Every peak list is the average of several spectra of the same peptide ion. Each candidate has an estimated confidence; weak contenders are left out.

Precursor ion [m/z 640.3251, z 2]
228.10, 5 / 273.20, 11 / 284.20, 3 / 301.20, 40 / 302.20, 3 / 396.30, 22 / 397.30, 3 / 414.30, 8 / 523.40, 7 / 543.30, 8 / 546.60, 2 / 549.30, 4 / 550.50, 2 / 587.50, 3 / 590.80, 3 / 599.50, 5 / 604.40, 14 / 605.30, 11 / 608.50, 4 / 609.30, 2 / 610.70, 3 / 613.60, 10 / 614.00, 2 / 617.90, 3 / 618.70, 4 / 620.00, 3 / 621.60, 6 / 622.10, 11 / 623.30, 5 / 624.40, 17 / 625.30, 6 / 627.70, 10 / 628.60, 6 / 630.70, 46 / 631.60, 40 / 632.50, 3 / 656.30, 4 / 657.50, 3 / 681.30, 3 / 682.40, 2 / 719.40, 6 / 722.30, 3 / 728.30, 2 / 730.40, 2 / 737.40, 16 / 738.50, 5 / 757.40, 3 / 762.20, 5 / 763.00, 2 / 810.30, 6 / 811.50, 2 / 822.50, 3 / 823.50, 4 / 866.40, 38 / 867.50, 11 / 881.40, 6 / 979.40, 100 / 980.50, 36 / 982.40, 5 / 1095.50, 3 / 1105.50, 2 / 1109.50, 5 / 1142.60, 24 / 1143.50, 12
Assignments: 523.40 is y4+, 624.40 is y5+, 737.40 is y6+, 866.40 is y7+, 979.40 is y8+, 1142.60 is y9+, 301.20 is b2+, 414.30 is b3+, 543.30 is b4+, 656.30 is b5+, 757.40 is b6+, 1105.50 is b9+, 719.40 is y6-H2O+, 396.30 is b3-H2O+, 273.20 is a2+, 397.30 is b3-H2O+ isotope, 625.30 is y5+ isotope, 738.50 is y6+ isotope, 867.50 is y7+ isotope, 980.50 is y8+ isotope, 1143.50 is y9+ isotope
Best match: HYIEITNAYR [0.99]
Chemical formula: C58H86N16O17
Explained intensity: 59%
Bond coverage: 7 of 9
From protein: Translocation protein sec63 (sec63, Q9HGN7)
Protein positions: 144-153
Species: Schizosaccharomyces pombe
Stretches of unproven order: N7-Y9

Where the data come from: The sample comes from Schizosaccharomyces pombe. Fragmentation was carried out by CID. The fragment scans are low resolution (about ±0.5 m/z).